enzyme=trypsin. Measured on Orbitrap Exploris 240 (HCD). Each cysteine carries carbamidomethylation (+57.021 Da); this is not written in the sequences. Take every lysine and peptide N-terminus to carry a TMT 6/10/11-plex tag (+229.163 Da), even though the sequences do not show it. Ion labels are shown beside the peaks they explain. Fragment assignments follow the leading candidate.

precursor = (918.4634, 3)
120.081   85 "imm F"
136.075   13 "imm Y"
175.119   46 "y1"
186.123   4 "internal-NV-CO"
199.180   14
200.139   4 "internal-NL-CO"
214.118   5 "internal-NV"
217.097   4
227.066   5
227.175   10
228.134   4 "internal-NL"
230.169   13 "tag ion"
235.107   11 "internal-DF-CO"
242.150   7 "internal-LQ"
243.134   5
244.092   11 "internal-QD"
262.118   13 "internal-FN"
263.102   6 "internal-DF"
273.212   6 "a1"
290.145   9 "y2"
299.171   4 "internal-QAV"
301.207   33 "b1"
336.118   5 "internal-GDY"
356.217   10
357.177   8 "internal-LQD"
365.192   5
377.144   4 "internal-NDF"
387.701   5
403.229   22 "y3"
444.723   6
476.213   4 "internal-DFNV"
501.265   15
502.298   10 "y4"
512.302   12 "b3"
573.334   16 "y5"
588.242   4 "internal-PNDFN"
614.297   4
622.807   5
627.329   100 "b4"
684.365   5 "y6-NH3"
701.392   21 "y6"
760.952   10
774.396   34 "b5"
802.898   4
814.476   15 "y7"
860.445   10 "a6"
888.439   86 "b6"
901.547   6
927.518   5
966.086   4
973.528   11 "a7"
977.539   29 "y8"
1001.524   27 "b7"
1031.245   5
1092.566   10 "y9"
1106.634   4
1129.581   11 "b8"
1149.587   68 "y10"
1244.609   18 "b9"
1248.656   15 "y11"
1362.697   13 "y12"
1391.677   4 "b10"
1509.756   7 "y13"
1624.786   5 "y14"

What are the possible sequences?
APNDFNLQDFNVGDYIQAVLDR (99%)

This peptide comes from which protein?
Glycogen phosphorylase, liver form (Pygl, Q9ET01), residues 249 to 270.

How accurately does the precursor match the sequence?
The calculated m/z is 918.4626, so the error is +0.9 ppm.